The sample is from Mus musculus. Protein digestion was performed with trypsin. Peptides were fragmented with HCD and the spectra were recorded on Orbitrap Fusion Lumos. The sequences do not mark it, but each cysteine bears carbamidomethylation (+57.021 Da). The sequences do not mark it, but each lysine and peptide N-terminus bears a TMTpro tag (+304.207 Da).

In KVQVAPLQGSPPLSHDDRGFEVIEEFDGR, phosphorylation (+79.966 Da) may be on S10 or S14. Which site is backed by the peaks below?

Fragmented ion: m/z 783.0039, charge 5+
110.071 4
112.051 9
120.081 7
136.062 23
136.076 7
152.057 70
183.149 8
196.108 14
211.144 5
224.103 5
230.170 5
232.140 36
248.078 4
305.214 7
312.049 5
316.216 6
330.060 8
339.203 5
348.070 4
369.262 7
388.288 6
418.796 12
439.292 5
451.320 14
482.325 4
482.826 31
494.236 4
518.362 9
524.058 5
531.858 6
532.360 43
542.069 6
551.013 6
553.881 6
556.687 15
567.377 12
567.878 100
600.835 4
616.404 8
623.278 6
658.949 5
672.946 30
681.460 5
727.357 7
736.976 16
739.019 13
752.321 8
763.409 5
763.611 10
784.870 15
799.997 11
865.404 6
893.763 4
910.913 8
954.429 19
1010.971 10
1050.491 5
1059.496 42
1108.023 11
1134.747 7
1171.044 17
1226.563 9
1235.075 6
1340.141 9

The assignment to S10 agrees with y19³⁺ at 739.019, y16²⁺ at 954.429 and y18²⁺ at 1059.496, while the assignment to S14 does not. S10 is the modified position, so the peptide reads KVQVAPLQGS(ph)PPLSHDDRGFEVIEEFDGR.

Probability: 99%
Fragment annotation:
232.14 → y2
494.24 → y4
623.28 → y5
752.32 → y6
865.40 → y7
727.36 → y12²⁺
784.87 → y13²⁺
910.91 → y15²⁺
954.43 → y16²⁺
1010.97 → y17²⁺
1059.50 → y18²⁺
1108.02 → y19²⁺
739.02 → y19³⁺
369.26 → b1²⁺
418.80 → b2²⁺
482.83 → b3²⁺
532.36 → b4²⁺
1134.75 → b5
567.88 → b5²⁺
616.40 → b6²⁺
672.95 → b7²⁺
736.98 → b8²⁺
1050.49 → y18-H2O²⁺
1171.04 → y21-H3PO4²⁺
1235.08 → y22-H3PO4²⁺
1340.14 → y24-H3PO4²⁺
800.00 → b10-H3PO4²⁺
763.41 → prec-H3PO4⁵⁺
183.15 → int. PL-CO
211.14 → int. PL
339.20 → int. PLQ
110.07 → Imm-H
120.08 → Imm-F
305.21 → cleaved tag
763.61 → prec-H3PO4⁵⁺ iso1